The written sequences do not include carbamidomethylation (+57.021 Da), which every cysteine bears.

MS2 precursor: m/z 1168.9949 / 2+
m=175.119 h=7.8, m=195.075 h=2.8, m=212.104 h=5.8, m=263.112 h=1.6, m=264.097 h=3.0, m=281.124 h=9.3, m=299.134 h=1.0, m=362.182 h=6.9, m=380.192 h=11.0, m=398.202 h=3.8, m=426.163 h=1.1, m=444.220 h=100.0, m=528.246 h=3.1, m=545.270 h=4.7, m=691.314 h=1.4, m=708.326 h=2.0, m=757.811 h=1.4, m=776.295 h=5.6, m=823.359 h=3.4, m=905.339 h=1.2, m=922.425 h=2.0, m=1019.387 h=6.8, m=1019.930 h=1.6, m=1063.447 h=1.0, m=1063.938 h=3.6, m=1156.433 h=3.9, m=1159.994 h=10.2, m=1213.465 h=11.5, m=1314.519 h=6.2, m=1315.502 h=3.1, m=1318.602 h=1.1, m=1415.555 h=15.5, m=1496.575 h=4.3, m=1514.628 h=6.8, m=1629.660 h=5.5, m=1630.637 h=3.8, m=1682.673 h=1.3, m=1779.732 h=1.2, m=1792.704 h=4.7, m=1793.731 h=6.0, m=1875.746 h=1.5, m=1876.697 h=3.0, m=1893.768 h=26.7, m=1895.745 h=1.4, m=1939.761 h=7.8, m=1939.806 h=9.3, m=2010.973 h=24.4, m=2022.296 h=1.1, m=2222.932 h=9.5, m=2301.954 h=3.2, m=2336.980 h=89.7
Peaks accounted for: y(1) (175.119); y(4) (444.220); y(7) (776.295); y(8) (905.339); y(9) (1019.387); y(10) (1156.433); y(11) (1213.465); y(12) (1314.519); y(13) (1415.555); y(14) (1514.628); y(14) 2+ (757.811); y(15) (1629.660); y(16) (1792.704); y(17) (1939.806); y(18) 2+ (1019.930); y(19) 2+ (1063.447); y(20) (2222.932); b(2) (212.104); b(3) (299.134); b(4) (398.202); b(5) (545.270); b(6) (708.326); b(7) (823.359); b(8) (922.425); b(12) (1318.602); b(17) (1893.768); b(2)-NH3 (195.075); b(3)-H2O (281.124); b(4)-H2O (380.192); b(5)-NH3 (528.246); b(6)-NH3 (691.314); b(17)-H2O (1875.746); precursor-H2O 2+ (1159.994); precursor (2336.980); internal-FYD (426.163)
Sequence: NPSVFYDVTTGHNEGCDPGDR (high)
Mods: only the fixed ones | Chemical formula: C97H141N29O37S | Calculated monoisotopic mass: 2335.9764 Da | Precursor mass error: -0.5 ppm | Explained intensity: 83% | Protein: Tripeptidyl-peptidase 1 (NEMVEDRAFT_v1g242624, A7S3J9) | Protein positions: 528-548 | Observed mass: 2335.975 Da | Residues whose order the peaks leave open: G15-D17, P18-D20

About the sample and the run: The analysed material came from Nematostella vectensis. Protein cleavage by trypsin. Spectra from Q Exactive. Fragments with a clear isotope pattern were recalculated as singly charged ions.